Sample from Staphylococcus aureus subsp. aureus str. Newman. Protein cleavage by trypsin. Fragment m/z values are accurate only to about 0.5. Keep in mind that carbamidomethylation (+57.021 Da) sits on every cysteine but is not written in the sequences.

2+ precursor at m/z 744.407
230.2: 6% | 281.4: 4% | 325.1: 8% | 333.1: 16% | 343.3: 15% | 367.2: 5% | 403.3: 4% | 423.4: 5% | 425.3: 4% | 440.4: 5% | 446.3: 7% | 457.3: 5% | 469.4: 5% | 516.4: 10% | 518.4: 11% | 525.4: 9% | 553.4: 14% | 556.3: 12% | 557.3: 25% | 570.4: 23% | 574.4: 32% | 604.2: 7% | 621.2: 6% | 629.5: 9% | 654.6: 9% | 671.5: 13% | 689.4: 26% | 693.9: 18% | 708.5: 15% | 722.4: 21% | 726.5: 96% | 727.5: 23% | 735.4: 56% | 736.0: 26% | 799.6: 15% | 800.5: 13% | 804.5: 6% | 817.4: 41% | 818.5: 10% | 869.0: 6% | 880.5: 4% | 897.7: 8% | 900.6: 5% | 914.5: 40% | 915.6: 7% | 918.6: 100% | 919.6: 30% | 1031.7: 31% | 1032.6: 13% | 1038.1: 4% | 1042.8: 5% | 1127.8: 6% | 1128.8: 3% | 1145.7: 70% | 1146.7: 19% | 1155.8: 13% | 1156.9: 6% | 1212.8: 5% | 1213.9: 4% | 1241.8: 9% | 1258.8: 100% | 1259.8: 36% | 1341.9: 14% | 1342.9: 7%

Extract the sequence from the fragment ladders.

With a charge of 2+, the precursor at m/z 744.407 amounts to 1486.799 Da as a neutral molecule.

Reading from the C-terminal end, the y series starts at water plus a proton (19.018):
y? 333.1: +314.1 = a gap that may be K/Q + W (this step gives no order)
y? 446.3: +113.2 = L/I
y? 574.4: +128.1 = K/Q
y? 689.4: +115.0 = D
y? 817.4: +128.0 = K/Q
y? 918.6: +101.2 = T
y? 1031.7: +113.1 = L/I
y? 1145.7: +114.0 = N
y? 1258.8: +113.1 = L/I
Step from the final y ion to the whole peptide (MH+): 229.0 = a gap that may be D + N, or K/Q + T (this step gives no order)

The b-ion series, read from the N-terminus, with a start of 1.007 (one proton):
b2 230.2: +229.2 = a gap that may be D + N, or K/Q + T (this step gives no order)
b3 343.3: +113.1 = L/I
b4 457.3: +114.0 = N
b5 570.4: +113.1 = L/I
b6 671.5: +101.1 = T
b7 799.6: +128.1 = K/Q
b8 914.5: +114.9 = D
b9 1042.8: +128.3 = K/Q
b10 1155.8: +113.0 = L/I
b11 1212.8: +57.0 = G
b12 1341.9: +129.1 = E
MH+ minus water minus the last b ion: 127.9 = K/Q

Putting the steps together: <229.2>LNLT(K/Q)D(K/Q)LGE(K/Q). This is not a full sequence. I and L are not distinguished.

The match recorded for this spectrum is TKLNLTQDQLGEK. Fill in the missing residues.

229.2 = TK (calculated 229.143)
The peptide's calculated mass is 1486.799 Da.

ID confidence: 99%
Interpreted peaks:
b2	230.2
b3-H2O	325.1
y3	333.1
b3	343.3
b4-NH3	440.4
y4	446.3
b4	457.3
y9++	516.4
b5-NH3	553.4
y5-H2O	556.3
y5-NH3	557.3
b5	570.4
y5	574.4
b6	671.5
y6	689.4
y12++	693.9
prec-H2O++	735.4
b7	799.6
y7	817.4
y7 isotope	818.5
y8-H2O	900.6
b8	914.5
b8 isotope	915.6
y8	918.6
y8 isotope	919.6
y9	1031.7
y9 isotope	1032.6
b9	1042.8
y10	1145.7
y10 isotope	1146.7
b10	1155.8
b10 isotope	1156.9
b11	1212.8
b11 isotope	1213.9
y11-NH3	1241.8
y11	1258.8
y11 isotope	1259.8
b12	1341.9
b12 isotope	1342.9